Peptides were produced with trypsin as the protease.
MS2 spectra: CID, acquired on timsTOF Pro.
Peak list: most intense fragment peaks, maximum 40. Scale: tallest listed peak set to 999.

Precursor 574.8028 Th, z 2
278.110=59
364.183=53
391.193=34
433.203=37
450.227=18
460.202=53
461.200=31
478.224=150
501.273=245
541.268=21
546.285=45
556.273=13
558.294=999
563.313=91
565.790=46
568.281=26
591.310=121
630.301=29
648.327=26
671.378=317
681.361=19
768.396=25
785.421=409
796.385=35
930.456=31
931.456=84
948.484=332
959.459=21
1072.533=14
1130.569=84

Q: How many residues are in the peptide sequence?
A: It has 11 residues.

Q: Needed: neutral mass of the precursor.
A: Computed: 1147.591 Da. Method: (m/z − 1.00728) × 2.

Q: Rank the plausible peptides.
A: SLYNIGPAASR, 99%

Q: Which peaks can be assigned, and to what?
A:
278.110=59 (int. YN)
364.183=53 (b3)
391.193=34 (int. LYN)
433.203=37 (unknown)
450.227=18 (a4)
460.202=53 (unknown)
461.200=31 (b4-NH3)
478.224=150 (b4)
501.273=245 (y5)
541.268=21 (y6-NH3)
546.285=45 (unknown)
556.273=13 (unknown)
558.294=999 (y6)
563.313=91 (a5)
565.790=46 (precursor-H2O++)
568.281=26 (unknown)
591.310=121 (b5)
630.301=29 (unknown)
648.327=26 (b6)
671.378=317 (y7)
681.361=19 (unknown)
768.396=25 (y8-NH3)
785.421=409 (y8)
796.385=35 (unknown)
930.456=31 (unknown)
931.456=84 (y9-NH3)
948.484=332 (y9)
959.459=21 (unknown)
1072.533=14 (unknown)
1130.569=84 (unknown)

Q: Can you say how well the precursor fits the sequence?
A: The mass error is -6.5 ppm, as the calculated m/z is 574.8066.